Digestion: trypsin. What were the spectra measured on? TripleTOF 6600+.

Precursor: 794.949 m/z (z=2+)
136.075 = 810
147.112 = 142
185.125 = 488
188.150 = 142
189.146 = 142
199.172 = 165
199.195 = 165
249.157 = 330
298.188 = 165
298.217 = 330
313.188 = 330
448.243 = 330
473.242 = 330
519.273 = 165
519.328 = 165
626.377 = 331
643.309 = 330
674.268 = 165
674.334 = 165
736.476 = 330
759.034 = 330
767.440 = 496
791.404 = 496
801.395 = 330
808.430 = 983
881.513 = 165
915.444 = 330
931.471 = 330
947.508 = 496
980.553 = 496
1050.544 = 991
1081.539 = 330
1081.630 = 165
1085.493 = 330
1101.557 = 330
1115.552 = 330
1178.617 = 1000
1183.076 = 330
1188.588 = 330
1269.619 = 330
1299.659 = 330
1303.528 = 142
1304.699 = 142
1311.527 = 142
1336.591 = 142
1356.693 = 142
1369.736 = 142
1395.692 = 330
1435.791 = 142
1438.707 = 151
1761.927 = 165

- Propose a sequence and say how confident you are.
  LALLQELFNVDSVK 99%

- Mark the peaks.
  1178.62 y10 | 1050.54 y9 | 808.43 y7 | 791.40 y7-NH3 | 185.13 b2 | 298.22 b3 | 448.24 y4 | 147.11 y1